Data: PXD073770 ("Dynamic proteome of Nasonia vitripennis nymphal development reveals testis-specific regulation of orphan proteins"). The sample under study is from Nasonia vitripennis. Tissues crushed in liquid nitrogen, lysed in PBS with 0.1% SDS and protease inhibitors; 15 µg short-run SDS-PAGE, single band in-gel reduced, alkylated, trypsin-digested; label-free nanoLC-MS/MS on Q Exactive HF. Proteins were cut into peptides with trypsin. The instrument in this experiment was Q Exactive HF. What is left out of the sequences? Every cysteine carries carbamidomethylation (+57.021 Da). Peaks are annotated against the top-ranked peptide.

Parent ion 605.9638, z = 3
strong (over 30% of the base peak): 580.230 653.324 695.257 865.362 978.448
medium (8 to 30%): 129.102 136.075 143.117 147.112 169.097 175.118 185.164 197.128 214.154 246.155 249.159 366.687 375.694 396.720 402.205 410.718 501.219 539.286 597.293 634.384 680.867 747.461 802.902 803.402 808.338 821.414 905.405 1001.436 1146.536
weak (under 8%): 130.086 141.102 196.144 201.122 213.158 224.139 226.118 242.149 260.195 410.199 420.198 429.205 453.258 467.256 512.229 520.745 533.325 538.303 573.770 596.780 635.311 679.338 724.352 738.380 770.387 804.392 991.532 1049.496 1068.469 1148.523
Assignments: 175.118 [y1], 420.198 [y3], 580.230 [y4], 695.257 [y5], 808.338 [y6], 865.362 [y7], 978.448 [y8], 1146.536 [y10], 573.770 [y10++], 242.149 [b2], 224.139 [b2-H2O], 410.199 [b4-H2O], 538.303 [b5-H2O], 539.286 [b5-NH3], 653.324 [b6-NH3], 375.694 [b7-NH3++], 821.414 [b8-NH3], 410.718 [b8-H2O++], 467.256 [b9-H2O++], 214.154 [a2], 141.102 [PA-CO internal], 169.097 [PA internal], 429.205 [ADKN internal]
First choice: QLADKNPALGIDCMNR (confidence 0.99)
Molecular formula: C74H126N24O25S2
Stretches of unproven order: Q1-L2, A3-N6, P7-A8, M14-N15